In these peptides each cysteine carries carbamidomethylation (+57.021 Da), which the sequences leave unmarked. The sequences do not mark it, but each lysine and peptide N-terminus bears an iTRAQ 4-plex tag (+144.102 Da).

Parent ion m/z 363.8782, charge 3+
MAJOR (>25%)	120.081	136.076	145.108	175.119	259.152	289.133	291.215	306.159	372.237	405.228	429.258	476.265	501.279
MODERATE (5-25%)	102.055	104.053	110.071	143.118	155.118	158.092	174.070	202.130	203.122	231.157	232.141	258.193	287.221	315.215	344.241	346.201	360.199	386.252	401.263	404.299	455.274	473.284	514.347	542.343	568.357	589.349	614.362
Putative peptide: NIELAVMR 99%
Calculated monoisotopic mass: 1088.6134 Da; Backbone bonds with an ion: 7 of 7; From protein: Proteasome subunit alpha type-7 (Psma7, Q9Z2U0); Organism: Mus musculus; Measured neutral mass: 1088.613 Da; Residues the ladder does not order: none
Ions assigned: 175.119 y1 +R | 306.159 y2 +M | 405.228 y3 +V | 476.265 y4 +A | 589.349 y5 +L | 259.152 b1 +N | 372.237 b2 +I | 501.279 b3 +E | 614.362 b4 +L | 158.092 y1-NH3 | 289.133 y2-NH3 | 231.157 a1 | 344.241 a2 | 473.284 a3 | 102.055 immonium E | 104.053 immonium M | 145.108 intact tag

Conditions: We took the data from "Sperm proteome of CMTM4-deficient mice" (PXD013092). Species of origin: Mus musculus. Sample details: material: sperm; itraq mix: Cmtm4 knockout and wild type. The digest was prepared with trypsin. The mass spectrometer was Q Exactive.